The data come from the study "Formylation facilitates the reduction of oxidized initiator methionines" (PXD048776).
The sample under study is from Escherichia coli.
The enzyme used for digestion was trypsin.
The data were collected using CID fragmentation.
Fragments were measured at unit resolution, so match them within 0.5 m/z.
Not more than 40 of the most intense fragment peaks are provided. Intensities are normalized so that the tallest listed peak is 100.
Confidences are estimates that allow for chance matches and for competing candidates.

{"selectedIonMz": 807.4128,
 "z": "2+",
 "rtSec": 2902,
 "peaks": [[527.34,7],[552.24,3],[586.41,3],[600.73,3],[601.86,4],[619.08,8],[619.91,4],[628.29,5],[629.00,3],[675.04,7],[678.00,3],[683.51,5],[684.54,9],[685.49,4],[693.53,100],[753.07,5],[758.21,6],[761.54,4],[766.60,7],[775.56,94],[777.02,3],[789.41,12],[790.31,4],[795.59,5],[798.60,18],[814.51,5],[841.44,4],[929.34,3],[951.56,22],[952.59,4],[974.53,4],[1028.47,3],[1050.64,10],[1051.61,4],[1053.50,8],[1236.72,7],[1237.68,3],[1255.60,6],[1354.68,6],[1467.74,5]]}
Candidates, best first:
* M[Oxidation]TEGEVHEVNIVLK - 0.99
Mods: oxidation on M1
Chemical formula: C69H116N18O24S
Matched intensity: 26%
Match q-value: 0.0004
Neutral mass: 1612.811 Da
Termini: one end was not made by the enzyme
Residues whose order the peaks leave open: M1-T2, G4-E5, N10-I11
Matched peaks:
586.41  y5
683.51  y12 2+
685.49  y6
798.60  prec-H2O 2+
814.51  y7
929.34  b8
951.56  y8
952.59  y8 M+1
1028.47  b9
1050.64  y9
1051.61  y9 M+1
1236.72  y11
1255.60  b11
1354.68  b12
1467.74  b13